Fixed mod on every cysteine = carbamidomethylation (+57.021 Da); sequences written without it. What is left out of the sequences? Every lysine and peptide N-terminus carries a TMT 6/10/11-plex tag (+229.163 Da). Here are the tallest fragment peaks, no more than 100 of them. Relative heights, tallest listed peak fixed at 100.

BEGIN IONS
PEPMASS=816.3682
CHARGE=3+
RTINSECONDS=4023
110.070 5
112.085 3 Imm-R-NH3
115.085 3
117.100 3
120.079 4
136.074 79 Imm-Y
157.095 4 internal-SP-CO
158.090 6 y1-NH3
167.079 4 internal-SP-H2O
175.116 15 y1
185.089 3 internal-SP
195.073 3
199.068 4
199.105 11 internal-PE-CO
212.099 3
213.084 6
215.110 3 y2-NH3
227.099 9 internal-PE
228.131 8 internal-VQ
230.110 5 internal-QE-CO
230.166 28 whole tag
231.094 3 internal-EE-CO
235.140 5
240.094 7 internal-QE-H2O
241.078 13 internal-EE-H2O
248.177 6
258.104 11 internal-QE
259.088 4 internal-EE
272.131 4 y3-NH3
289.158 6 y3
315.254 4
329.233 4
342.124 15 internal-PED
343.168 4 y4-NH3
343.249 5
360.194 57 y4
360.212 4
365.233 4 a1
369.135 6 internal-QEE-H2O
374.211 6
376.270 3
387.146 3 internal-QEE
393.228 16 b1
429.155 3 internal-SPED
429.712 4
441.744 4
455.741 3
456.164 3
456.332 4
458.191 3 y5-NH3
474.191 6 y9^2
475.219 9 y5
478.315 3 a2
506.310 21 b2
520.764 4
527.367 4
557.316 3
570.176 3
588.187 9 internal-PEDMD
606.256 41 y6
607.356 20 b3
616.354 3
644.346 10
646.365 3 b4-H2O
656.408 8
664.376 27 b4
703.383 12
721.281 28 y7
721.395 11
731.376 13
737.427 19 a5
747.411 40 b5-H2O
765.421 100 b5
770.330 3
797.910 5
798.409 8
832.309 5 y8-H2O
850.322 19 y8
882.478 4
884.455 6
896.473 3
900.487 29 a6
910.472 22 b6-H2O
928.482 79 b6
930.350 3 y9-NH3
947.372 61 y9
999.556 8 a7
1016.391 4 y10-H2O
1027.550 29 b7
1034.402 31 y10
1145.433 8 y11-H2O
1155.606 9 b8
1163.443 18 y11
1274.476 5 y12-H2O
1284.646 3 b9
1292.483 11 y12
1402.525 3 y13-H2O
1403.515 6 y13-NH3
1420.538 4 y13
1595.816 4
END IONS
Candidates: {"YLTGTYVQEESPEDMDAGGR": "99%"}
Elemental formula: C101[13C]4H160N25[15N]O39S
Monoisotopic mass: 2446.1161 Da
Share of listed intensity explained: 84%
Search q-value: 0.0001
Organism: Mus musculus
Measured neutral mass: 2446.083 Da
Order taken from the database: none

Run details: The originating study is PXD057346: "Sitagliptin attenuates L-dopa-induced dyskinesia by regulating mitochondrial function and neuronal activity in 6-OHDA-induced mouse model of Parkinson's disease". Derived from Mus musculus. Sample details: run type: fraction series; material: striatum; mixed conditions: vehicle + L-dopa and sitagliptin + L-dopa; fraction: fraction 01. Cleavage enzyme: trypsin. The fragmentation method was HCD, and the measurements were made on Orbitrap Exploris 240.